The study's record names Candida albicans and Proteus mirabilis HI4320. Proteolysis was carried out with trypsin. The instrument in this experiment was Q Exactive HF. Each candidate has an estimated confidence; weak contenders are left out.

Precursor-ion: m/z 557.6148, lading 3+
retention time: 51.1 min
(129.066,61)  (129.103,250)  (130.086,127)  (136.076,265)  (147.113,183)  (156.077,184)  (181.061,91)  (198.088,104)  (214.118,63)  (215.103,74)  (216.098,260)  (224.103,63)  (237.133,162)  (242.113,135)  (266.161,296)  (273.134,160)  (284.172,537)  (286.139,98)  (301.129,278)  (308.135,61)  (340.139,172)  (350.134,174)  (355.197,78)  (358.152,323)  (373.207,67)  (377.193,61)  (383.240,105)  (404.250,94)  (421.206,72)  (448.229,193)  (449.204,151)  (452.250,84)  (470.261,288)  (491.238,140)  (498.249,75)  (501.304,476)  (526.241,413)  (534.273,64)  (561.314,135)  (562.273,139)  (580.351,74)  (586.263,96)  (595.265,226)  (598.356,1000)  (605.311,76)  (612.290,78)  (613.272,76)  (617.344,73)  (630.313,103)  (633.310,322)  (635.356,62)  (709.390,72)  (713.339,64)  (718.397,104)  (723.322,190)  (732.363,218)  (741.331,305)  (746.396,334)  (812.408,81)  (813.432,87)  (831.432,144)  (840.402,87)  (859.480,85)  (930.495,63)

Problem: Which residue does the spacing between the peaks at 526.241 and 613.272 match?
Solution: The spacing comes out at 87.031. That corresponds to serine (S), residue mass 87.032.

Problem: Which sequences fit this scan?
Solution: HYGPASQVVDAYVHK, confident

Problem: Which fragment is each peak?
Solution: [(284.17, "y2"), (526.24, "b5"), (358.15, "b3"), (741.33, "b7"), (266.16, "y2-H2O"), (301.13, "b2"), (136.08, "imm(Y)"), (129.10, "y1-H2O"), (595.27, "b6-H2O"), (732.36, "y6"), (723.32, "b7-H2O"), (147.11, "y1"), (350.13, "int DAY"), (340.14, "b3-H2O"), (273.13, "a2"), (449.20, "int VDAY"), (831.43, "y7"), (130.09, "y1-NH3"), (383.24, "y3"), (286.14, "int VDA"), (840.40, "b8"), (813.43, "y7-H2O"), (812.41, "a8"), (613.27, "b6"), (498.25, "a5"), (617.34, "y5"), (713.34, "a7")]
Looks chimeric with: GGAPAHAALLSQPPGSLK, 3+, precursor 557.98. Ions: y4 404.25, b6 491.24, y5 501.30, b7 562.27, y6 598.36, b8 633.31, b9 746.40, b10 859.48